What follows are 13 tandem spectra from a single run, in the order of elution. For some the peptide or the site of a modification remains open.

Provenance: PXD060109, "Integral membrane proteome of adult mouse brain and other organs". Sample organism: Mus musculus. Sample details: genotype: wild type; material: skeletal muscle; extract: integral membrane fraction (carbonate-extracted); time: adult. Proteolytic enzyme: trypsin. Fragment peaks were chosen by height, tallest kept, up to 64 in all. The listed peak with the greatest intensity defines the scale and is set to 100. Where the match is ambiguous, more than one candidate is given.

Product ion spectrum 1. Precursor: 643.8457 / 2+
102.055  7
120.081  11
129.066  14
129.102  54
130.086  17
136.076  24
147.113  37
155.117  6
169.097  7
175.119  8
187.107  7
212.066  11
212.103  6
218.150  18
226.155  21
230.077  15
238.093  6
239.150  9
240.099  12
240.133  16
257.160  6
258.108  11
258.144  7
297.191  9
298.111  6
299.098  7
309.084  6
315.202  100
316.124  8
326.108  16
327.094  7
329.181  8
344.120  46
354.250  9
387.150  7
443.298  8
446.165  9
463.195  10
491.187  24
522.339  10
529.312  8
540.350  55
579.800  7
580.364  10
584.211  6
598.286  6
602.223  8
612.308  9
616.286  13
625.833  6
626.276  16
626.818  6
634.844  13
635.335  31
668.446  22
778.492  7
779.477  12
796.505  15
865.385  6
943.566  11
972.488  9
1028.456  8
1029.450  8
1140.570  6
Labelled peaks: 120.081 is Imm-F, 129.102 is y1-H2O, 130.086 is y1-NH3, 147.113 is y1, 169.097 is int(PA), 212.066 is b2-H2O, 218.150 is y2, 226.155 is int(KP), 230.077 is b2, 257.160 is int(QK), 297.191 is y3-H2O, 315.202 is y3, 316.124 is a3, 326.108 is b3-H2O, 327.094 is b3-NH3, 344.120 is b3, 354.250 is int(KPK), 443.298 is y4, 463.195 is a4, 491.187 is b4, 529.312 is y9^2, 540.350 is y5, 602.223 is b5-NH3, 634.844 is precursor-H2O^2, 635.335 is precursor-NH3^2, 668.446 is y6, 779.477 is y7-NH3, 796.505 is y7, 943.566 is y8, 972.488 is b8, 1140.570 is b10
Top candidate: [Formyl]-SNNFQKPKPAK (confidence 0.85)

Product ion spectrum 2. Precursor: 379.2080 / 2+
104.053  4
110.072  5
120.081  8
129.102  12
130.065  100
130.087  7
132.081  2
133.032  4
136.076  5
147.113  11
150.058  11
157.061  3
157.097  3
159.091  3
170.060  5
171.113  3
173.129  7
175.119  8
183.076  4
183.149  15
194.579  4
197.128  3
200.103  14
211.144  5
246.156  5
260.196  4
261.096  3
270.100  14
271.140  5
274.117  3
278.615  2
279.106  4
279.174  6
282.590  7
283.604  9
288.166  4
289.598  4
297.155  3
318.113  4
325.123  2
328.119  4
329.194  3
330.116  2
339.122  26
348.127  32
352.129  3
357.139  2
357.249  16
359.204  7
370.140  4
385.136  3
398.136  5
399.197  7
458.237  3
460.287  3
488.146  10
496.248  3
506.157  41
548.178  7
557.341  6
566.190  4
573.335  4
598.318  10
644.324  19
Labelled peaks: 129.102 is y1-H2O, 130.087 is y1-NH3, 147.113 is y1, 171.113 is b2, 260.196 is y2, 357.249 is y3, 644.324 is y6
Top candidate: IGS[Formyl]DPLK (confidence 0.30); [Formyl]-IGSDPLK (confidence 0.10)
These differ only in where the modification sits.

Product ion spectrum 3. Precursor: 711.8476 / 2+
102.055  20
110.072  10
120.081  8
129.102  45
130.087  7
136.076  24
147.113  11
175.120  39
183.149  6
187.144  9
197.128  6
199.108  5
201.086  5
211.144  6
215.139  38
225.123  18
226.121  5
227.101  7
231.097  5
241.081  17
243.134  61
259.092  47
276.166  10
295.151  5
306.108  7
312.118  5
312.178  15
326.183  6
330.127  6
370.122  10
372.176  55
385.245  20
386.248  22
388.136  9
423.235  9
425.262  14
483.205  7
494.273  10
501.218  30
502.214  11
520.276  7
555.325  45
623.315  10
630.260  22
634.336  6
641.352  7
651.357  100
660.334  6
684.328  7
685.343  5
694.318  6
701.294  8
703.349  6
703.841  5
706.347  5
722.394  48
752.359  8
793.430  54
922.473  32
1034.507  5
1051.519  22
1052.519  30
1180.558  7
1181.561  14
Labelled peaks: 102.055 is a1, 110.072 is Imm-H, 175.120 is y1, 199.108 is int(PE-CO), 201.086 is int(EA), 215.139 is a2, 225.123 is b2-H2O, 227.101 is int(PE), 231.097 is int(EE-CO), 241.081 is int(EE-H2O), 243.134 is b2, 259.092 is int(EE), 295.151 is y2-NH3, 312.118 is int(EEA-H2O), 312.178 is y2, 330.127 is int(EEA), 370.122 is int(EEE-H2O), 372.176 is b3, 388.136 is int(EEE), 425.262 is y3, 483.205 is b4-H2O, 501.218 is b4, 630.260 is b5, 634.336 is y5-NH3, 651.357 is y5, 701.294 is b6, 722.394 is y6, 793.430 is y7, 922.473 is y8, 1051.519 is y9, 1180.558 is y10
Top candidate: [Formyl]-TIEEEAAPEIHR (confidence 0.85)

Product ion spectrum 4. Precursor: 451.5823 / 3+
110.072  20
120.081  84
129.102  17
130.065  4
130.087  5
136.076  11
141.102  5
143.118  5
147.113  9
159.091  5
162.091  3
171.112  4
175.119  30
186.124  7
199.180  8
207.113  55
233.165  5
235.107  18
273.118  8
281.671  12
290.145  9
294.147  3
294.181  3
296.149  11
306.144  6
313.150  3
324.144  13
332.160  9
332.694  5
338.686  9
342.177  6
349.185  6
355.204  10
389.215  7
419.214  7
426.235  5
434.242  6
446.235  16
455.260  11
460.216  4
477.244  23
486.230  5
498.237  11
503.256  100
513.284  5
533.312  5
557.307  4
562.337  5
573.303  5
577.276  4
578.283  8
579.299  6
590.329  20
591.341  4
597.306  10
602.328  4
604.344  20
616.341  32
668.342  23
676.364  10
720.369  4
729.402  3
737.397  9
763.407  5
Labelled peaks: 120.081 is Imm-F, 136.076 is Imm-Y, 143.118 is int(LG-CO), 171.112 is int(LG), 175.119 is y1, 273.118 is y2-NH3, 290.145 is y2, 332.160 is b2-NH3, 349.185 is b2, 389.215 is y3, 446.235 is y4, 460.216 is b3-NH3, 477.244 is b3, 486.230 is y5-NH3, 503.256 is y5, 562.337 is a4, 573.303 is b4-NH3, 590.329 is b4, 616.341 is y6, 720.369 is b5-NH3, 737.397 is b5, 763.407 is y7
Top candidate: YK[Carbamidomethyl]QIFLGGVDR (confidence 0.40); [Carbamidomethyl]-YKQIFLGGVDR (confidence 0.30)
These differ only in where the modification sits.

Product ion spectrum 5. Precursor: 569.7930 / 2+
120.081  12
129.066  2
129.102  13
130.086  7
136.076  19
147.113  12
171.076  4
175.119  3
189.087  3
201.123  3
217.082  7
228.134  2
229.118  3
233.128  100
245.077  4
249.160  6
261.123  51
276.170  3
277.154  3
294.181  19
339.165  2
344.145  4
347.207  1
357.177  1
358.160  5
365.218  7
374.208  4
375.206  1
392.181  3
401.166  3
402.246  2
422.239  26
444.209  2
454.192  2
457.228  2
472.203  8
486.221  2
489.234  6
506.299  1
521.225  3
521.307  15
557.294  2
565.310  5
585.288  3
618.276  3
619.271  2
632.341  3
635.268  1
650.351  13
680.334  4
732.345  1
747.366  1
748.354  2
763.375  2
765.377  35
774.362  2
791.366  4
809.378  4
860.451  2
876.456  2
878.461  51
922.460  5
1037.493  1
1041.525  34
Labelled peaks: 120.081 is Imm-F, 129.066 is int(GA), 129.102 is y1-H2O, 130.086 is y1-NH3, 136.076 is Imm-Y, 147.113 is y1, 201.123 is int(ID-CO), 217.082 is int(DE-CO), 228.134 is int(VGA), 229.118 is int(ID), 233.128 is a2, 245.077 is int(DE), 261.123 is b2, 276.170 is y2-H2O, 277.154 is y2-NH3, 294.181 is y2, 344.145 is int(DEV), 347.207 is y3-H2O, 357.177 is int(EVGA), 358.160 is int(IDE), 365.218 is y3, 374.208 is b3, 392.181 is int(YID), 401.166 is int(DEVG), 422.239 is y4, 457.228 is int(IDEV), 489.234 is b4, 521.225 is int(YIDE), 521.307 is y5, 618.276 is b5, 632.341 is y6-H2O, 650.351 is y6, 747.366 is y7-H2O, 748.354 is y7-NH3, 765.377 is y7, 774.362 is b7, 860.451 is y8-H2O, 878.461 is y8, 1041.525 is y9
Top candidate: PYIDEVGAFK (confidence 0.99)

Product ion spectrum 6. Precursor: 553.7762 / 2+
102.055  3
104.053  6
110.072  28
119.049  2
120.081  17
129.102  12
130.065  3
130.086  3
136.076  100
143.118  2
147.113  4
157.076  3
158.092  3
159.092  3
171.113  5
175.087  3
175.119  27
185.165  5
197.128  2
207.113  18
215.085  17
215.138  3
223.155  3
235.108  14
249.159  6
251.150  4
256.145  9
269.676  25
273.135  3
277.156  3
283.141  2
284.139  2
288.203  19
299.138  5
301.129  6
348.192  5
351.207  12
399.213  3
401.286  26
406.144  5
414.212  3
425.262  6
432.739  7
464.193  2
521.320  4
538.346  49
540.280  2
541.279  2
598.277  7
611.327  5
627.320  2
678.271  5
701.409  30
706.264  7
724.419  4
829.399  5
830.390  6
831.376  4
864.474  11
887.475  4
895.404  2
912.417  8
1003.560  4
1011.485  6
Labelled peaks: 110.072 is Imm-H, 136.076 is Imm-Y, 158.092 is y1-NH3, 175.119 is y1, 215.085 is a2, 223.155 is int(HI-CO), 251.150 is int(HI), 269.676 is y4^2, 273.135 is int(YH-CO), 288.203 is y2, 301.129 is int(YH), 351.207 is y5^2, 401.286 is y3, 406.144 is b3, 414.212 is int(YHI), 432.739 is y6^2, 464.193 is int(YYH), 521.320 is y4-NH3, 538.346 is y4, 678.271 is a5, 701.409 is y5, 706.264 is b5, 864.474 is y6
Top candidate: C[Pyro-carbamidomethyl]VYYHILR (confidence 0.75)

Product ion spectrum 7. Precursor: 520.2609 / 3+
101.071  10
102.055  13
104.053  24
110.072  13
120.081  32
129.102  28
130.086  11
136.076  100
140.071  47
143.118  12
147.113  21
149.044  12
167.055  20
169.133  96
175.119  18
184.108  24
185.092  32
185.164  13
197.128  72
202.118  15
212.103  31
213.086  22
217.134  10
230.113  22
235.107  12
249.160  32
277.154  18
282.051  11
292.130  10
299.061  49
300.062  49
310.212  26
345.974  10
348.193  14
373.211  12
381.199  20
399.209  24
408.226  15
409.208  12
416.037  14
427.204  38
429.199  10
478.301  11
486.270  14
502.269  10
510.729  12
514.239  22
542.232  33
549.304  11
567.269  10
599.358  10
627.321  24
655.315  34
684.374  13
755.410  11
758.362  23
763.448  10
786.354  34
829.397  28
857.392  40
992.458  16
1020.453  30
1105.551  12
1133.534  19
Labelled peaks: 101.071 is a1, 104.053 is Imm-M, 110.072 is Imm-H, 136.076 is Imm-Y, 175.119 is y1, 202.118 is a2, 212.103 is b2-H2O, 213.086 is b2-NH3, 230.113 is b2, 310.212 is int(PVL), 348.193 is int(LYA), 408.226 is b4-H2O, 409.208 is b4-NH3, 427.204 is y3, 429.199 is y7^2, 510.729 is y8^2, 542.232 is y4, 567.269 is y9^2, 655.315 is y5, 684.374 is b6-H2O, 755.410 is b7-H2O, 786.354 is y6, 857.392 is y7, 1020.453 is y8, 1133.534 is y9
Top candidate: QTPVLYAMLDHS[Formyl]R (confidence 0.85)

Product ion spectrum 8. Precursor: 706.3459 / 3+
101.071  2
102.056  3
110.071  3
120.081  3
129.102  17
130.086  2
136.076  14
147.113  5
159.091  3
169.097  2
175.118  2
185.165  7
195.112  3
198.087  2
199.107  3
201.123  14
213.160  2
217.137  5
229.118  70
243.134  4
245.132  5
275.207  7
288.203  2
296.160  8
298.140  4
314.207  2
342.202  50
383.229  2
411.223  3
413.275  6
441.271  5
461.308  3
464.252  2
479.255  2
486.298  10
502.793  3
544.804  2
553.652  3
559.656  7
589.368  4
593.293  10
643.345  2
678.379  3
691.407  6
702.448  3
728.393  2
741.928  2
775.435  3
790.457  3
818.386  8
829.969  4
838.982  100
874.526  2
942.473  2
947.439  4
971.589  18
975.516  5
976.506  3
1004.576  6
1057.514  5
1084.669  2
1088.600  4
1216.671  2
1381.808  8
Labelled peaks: 101.071 is Imm-Q, 102.056 is Imm-E, 129.102 is y1-H2O, 130.086 is y1-NH3, 147.113 is y1, 728.393 is b6, 818.386 is y7, 942.473 is b8, 947.439 is y8, 1057.514 is b9
Top candidate: TKLEQQVDDLEGS[Formyl]LEQEK (confidence 0.35)

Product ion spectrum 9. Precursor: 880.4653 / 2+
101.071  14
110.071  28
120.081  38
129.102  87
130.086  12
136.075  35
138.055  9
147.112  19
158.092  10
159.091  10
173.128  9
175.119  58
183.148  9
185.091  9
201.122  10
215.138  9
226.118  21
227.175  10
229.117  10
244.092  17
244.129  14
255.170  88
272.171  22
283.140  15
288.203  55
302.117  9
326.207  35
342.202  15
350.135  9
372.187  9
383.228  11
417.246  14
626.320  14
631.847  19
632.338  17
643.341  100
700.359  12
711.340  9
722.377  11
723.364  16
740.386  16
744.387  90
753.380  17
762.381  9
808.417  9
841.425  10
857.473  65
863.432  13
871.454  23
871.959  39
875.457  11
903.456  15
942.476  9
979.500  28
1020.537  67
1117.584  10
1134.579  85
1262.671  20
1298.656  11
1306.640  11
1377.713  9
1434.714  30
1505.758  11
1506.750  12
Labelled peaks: 136.075 is Imm-Y, 158.092 is y1-NH3, 175.119 is y1, 215.138 is int(IT), 227.175 is a2, 244.092 is int(AGD), 244.129 is int(DK), 255.170 is b2, 288.203 is y2, 326.207 is b3, 372.187 is int(AGDK), 383.228 is b4, 417.246 is y3, 626.320 is y5-NH3, 631.847 is y10^2, 643.341 is y5, 722.377 is b7-H2O, 723.364 is b7-NH3, 740.386 is b7, 744.387 is y6, 753.380 is y13^2, 857.473 is y7, 871.454 is precursor-H2O^2, 871.959 is precursor-NH3^2, 875.457 is a8, 903.456 is b8, 1020.537 is y8, 1117.584 is b10, 1134.579 is y9, 1262.671 is y10, 1377.713 is y11, 1434.714 is y12, 1505.758 is y13, 1506.750 is y13 iso1
Top candidate: [Formyl]-ILAGDKNYITPEELR (confidence 0.90)

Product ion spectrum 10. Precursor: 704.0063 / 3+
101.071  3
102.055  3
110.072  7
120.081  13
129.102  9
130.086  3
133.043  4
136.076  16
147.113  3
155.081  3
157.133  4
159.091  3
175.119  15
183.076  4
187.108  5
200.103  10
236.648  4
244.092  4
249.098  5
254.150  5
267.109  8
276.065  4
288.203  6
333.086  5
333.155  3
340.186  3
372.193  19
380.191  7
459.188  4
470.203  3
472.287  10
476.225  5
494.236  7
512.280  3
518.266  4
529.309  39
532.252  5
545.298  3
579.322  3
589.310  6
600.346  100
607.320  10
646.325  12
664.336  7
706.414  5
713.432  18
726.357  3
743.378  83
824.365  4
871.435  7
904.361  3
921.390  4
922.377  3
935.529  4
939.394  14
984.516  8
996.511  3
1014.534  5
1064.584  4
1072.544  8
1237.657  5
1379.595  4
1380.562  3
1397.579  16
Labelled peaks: 102.055 is a1, 110.072 is Imm-H, 120.081 is Imm-F, 133.043 is Imm-C(cam), 155.081 is int(GP), 175.119 is y1, 236.648 is y4^2, 249.098 is b2-H2O, 267.109 is b2, 276.065 is int(C[Carbamidomethyl]D), 288.203 is y2, 333.086 is int(GC[Carbamidomethyl]D), 380.191 is b3, 459.188 is int(VDFD[Dehydrated]), 470.203 is b8^2, 472.287 is y4, 476.225 is b4-H2O, 494.236 is b4, 512.280 is y5-NH3, 529.309 is y5, 579.322 is a5, 589.310 is b5-H2O, 600.346 is y6, 607.320 is b5, 646.325 is b6-H2O, 664.336 is b6, 713.432 is y7, 824.365 is b7, 921.390 is b8-H2O, 922.377 is b8-NH3, 939.394 is b8, 1072.544 is y10, 1380.562 is b12-NH3, 1397.579 is b12
Top candidate: EHINLGC[Carbamidomethyl]DVDFD[Dehydrated]IAGPSIR (confidence 0.45); EHINLGC[Carbamidomethyl]DVD[Dehydrated]FDIAGPSIR (confidence 0.45)
These differ only in where the modification sits.

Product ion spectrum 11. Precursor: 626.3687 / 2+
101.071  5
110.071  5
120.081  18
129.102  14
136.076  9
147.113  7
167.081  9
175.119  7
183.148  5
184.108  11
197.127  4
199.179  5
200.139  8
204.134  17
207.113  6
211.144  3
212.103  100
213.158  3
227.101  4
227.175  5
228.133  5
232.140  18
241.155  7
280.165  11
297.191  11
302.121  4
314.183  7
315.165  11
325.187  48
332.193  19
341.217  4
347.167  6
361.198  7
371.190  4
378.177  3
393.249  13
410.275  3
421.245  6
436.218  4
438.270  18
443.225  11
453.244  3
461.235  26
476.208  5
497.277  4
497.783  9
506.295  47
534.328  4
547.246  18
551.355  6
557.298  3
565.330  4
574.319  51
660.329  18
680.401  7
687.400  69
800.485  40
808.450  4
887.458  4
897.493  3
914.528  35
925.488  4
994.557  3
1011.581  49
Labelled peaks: 101.071 is Imm-Q, 129.102 is y1-H2O, 147.113 is y1, 184.108 is int(PN-CO), 197.127 is int(VP), 199.179 is int(IL-CO), 200.139 is int(NI-CO), 204.134 is y2, 212.103 is int(PN), 213.158 is a2, 227.175 is int(IL), 228.133 is int(NI), 241.155 is b2, 314.183 is y3-H2O, 315.165 is y3-NH3, 325.187 is int(PNI), 332.193 is y3, 341.217 is int(NIL), 371.190 is int(LEQ), 438.270 is int(PNIL), 443.225 is y4-H2O, 461.235 is y4, 497.783 is y9-NH3^2, 506.295 is y9^2, 551.355 is int(PNILL), 557.298 is y5-NH3, 565.330 is b5, 574.319 is y5, 680.401 is int(PNILLE), 687.400 is y6, 800.485 is y7, 914.528 is y8, 994.557 is y9-NH3, 1011.581 is y9
Top candidate: [Formyl]-IVPNILLEQGK (confidence 0.85)

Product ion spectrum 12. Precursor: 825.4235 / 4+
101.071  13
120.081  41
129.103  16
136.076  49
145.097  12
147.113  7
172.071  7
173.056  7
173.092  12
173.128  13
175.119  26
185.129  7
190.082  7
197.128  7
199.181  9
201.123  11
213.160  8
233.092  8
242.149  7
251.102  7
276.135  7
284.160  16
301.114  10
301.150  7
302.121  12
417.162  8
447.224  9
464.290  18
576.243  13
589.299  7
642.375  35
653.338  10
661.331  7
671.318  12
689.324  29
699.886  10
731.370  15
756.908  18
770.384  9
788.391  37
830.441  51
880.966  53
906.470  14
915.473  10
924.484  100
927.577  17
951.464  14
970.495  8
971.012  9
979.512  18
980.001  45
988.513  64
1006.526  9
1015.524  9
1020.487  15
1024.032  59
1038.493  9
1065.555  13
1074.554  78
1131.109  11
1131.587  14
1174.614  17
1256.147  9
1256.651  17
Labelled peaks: 101.071 is Imm-Q, 120.081 is Imm-F, 136.076 is Imm-Y, 145.097 is int(TA-CO), 173.056 is b2, 173.092 is int(TA), 173.128 is int(SI-CO), 175.119 is y1, 185.129 is int(AL), 201.123 is int(SI), 213.160 is int(LV), 233.092 is int(YS-H2O), 242.149 is int(LQ), 251.102 is int(YS), 276.135 is int(GFA), 301.114 is b3, 301.150 is int(TAQ), 464.290 is y7^2, 576.243 is b6, 642.375 is y10^2, 661.331 is a7, 671.318 is b7-H2O, 689.324 is b7, 699.886 is y11^2, 756.908 is y12^2, 770.384 is b8-H2O, 788.391 is b8, 830.441 is y13^2, 880.966 is y14^2, 915.473 is y15-H2O^2, 924.484 is y15^2, 927.577 is y7, 951.464 is b9, 979.512 is y16-H2O^2, 980.001 is y16-NH3^2, 988.513 is y16^2, 1015.524 is y17-NH3^2, 1020.487 is b10-H2O, 1024.032 is y17^2, 1038.493 is b10, 1065.555 is y18-H2O^2, 1074.554 is y18^2, 1131.109 is y19^2, 1174.614 is y20^2, 1256.147 is y21^2, 1256.651 is y21^2 iso1
Top candidate: N[Deamidated]GQGFALVYSITAQSTFNDLQDLREQILR (confidence 0.98)

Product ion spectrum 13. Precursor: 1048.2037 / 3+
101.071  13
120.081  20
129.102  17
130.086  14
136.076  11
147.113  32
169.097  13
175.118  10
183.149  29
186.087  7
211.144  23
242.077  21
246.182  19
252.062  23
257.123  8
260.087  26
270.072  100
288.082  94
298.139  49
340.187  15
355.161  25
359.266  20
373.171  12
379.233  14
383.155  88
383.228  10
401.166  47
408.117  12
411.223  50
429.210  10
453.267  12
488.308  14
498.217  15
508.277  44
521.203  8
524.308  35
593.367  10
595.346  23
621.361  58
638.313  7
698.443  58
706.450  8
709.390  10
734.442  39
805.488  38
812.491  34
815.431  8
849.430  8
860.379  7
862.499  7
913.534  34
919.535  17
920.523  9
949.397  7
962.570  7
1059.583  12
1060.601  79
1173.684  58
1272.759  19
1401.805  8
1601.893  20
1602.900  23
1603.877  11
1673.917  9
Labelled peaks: -
Top candidate: unknown